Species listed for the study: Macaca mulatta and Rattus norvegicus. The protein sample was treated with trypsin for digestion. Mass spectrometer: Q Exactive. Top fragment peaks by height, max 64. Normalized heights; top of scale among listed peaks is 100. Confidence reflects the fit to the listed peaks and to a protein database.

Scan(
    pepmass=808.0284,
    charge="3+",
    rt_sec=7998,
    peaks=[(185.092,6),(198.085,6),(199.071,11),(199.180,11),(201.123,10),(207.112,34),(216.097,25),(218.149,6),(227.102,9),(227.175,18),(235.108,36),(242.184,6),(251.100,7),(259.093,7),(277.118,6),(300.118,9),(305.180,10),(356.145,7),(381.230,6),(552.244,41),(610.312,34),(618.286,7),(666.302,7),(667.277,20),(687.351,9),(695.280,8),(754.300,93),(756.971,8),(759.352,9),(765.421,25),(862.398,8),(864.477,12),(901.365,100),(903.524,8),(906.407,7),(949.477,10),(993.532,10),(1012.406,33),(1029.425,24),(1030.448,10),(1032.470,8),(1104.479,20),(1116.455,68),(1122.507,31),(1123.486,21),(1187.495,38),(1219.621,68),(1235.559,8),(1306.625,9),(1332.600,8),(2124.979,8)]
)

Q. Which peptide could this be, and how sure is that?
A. IKSGEEDFESLASQFSDC(cam)SSAK (firm)

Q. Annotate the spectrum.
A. int. SQ-H2O at 198.085, y(2)-NH3 at 201.123, int. FS-CO at 207.112, int. SQ at 216.097, y(2) at 218.149, int. FS at 235.108, b(2) at 242.184, int. EE at 259.093, int. FE at 277.118, y(3) at 305.180, y(5) at 552.244, b(11)^2 at 618.286, y(6) at 667.277, y(7) at 754.300, b(7) at 759.352, y(8) at 901.365, b(8) at 906.407, y(9)-NH3 at 1012.406, y(9) at 1029.425, b(10)-H2O at 1104.479, y(10) at 1116.455, b(10) at 1122.507, y(11) at 1187.495, b(11) at 1235.559, b(12) at 1306.625